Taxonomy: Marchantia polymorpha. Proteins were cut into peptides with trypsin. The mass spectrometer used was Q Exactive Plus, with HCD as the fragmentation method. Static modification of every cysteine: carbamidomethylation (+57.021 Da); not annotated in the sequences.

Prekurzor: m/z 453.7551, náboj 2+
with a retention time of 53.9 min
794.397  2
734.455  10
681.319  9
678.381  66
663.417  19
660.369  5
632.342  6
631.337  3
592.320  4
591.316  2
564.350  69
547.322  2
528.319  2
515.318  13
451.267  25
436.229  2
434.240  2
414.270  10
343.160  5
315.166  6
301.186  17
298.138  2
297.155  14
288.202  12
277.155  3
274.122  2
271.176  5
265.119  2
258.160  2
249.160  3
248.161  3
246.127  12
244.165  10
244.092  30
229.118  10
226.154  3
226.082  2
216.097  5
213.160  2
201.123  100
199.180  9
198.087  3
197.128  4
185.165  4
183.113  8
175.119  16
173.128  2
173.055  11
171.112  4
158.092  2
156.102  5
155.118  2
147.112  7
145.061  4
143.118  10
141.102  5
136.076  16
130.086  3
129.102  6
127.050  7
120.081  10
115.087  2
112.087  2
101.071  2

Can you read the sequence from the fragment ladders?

The precursor appears at m/z 453.7551 with charge 2+; its neutral mass is 905.496 Da.

y ions in order from the C-terminus, measured from water plus a proton (19.018):
y1 175.119: +156.101 = R
y2 288.202: +113.083 = L/I
y3 451.267: +163.065 = Y
y4 564.350: +113.083 = L/I
y5 663.417: +99.067 = V
y6 734.455: +71.038 = A
Subtracting the last y ion from MH+: 172.05 = a mass that would fit D + G

The b ladder begins at 1.007 (a proton) and is read from the N-terminus:
b2 173.055: +172.048 = a mass that would fit D + G
b3 244.092: +71.037 = A
b4 343.160: +99.068 = V

So far the sequence reads (172.048 Da)AVLYLR, with masses in place of the unread parts. Read L as L or I.

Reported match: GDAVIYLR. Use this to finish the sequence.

172.048 Da is GD, whose residues add up to 172.048.
Its calculated mass is 905.497 Da, and the precursor gives 905.496.

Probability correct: 0.99
Annotation: 112.087 -> imm. R-NH3 | 136.076 -> imm. Y | 145.061 -> a2 | 158.092 -> y1-NH3 | 173.055 -> b2 | 175.119 -> y1 | 216.097 -> a3 | 226.082 -> b3-H2O | 244.092 -> b3 | 271.176 -> y2-NH3 | 288.202 -> y2 | 315.166 -> a4 | 343.160 -> b4 | 434.240 -> y3-NH3 | 451.267 -> y3 | 547.322 -> y4-NH3 | 564.350 -> y4 | 663.417 -> y5 | 734.455 -> y6